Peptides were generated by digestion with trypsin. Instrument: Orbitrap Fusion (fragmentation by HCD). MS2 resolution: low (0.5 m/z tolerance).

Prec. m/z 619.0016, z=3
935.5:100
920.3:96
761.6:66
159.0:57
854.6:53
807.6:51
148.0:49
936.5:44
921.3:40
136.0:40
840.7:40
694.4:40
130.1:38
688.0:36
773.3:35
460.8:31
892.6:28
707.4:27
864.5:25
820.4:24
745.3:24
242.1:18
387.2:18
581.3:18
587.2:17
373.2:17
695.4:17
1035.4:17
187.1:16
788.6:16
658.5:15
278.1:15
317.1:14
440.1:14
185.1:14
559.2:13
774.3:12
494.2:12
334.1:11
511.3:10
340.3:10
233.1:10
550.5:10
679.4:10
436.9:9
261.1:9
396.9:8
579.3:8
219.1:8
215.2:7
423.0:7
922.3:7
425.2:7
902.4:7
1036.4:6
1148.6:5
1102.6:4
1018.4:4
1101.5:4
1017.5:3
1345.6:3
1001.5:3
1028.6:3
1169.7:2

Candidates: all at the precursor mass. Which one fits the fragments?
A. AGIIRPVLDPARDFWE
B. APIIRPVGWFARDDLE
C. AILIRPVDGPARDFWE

A, peptide AGIIRPVLDPARDFWE. Matches (b and y ions) = 16 for A, 4 for B and 11 for C.

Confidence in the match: 0.99
Peak labels: 148.0 y1; 159.0 imm W; 242.1 b3; 334.1 y2; 460.8 y7 2+; 494.2 b5-NH3; 511.3 b5; 679.4 a7 or b13-NH3 2+; 688.0 b13 2+; 707.4 b7; 761.6 b14 2+; 807.6 y13 2+; 820.4 b8; 854.6 b15 2+; 892.6 y15 2+; 902.4 y7-H2O; 920.3 y7; 921.3 y7 isotope; 935.5 b9; 936.5 b9 isotope; 1018.4 y8-NH3; 1035.4 y8; 1036.4 y8 isotope; 1148.6 y9